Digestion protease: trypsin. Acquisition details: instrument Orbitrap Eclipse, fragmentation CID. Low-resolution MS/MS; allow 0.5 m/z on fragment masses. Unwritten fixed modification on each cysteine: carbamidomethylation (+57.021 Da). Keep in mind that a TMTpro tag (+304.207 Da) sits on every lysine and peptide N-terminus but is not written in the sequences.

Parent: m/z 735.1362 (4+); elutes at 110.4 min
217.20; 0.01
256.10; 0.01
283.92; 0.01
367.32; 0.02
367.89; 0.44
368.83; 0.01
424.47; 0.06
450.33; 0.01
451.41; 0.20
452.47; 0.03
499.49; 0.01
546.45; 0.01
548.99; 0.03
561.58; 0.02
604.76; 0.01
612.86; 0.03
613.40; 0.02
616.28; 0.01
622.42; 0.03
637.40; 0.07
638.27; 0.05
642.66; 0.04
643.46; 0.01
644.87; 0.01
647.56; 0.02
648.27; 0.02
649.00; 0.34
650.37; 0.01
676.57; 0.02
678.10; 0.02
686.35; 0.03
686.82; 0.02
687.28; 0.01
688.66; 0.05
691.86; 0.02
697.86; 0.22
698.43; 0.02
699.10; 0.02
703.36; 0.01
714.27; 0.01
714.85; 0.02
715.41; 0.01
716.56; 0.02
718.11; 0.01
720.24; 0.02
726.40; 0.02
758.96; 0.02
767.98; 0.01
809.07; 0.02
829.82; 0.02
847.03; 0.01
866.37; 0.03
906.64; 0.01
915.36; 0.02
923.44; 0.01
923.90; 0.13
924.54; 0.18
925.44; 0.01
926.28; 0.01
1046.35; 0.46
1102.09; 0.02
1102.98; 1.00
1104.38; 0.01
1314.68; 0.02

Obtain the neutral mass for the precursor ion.
The value is 2936.516 Da, the product of (m/z − 1.00728) and 4.

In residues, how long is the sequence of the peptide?
A total of 20 residues.

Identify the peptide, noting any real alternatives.
ANCPHIVQFGSTDDPFLPWK, high, 99%

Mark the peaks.
y3 2+ at 367.89, y4 2+ at 424.47, y1 at 451.41, y1 M+1 at 452.47, b7 2+ at 548.99, b8 2+ at 612.86, a3 at 622.42, y2 at 637.40, b9 2+ at 686.35, y3-H2O at 716.56, b14 2+ at 923.90, b16 2+ at 1046.35, b17 2+ at 1102.98

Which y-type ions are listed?
y1, y2, y3 and y4.

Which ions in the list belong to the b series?
b7, b8, b9, b14, b16 and b17.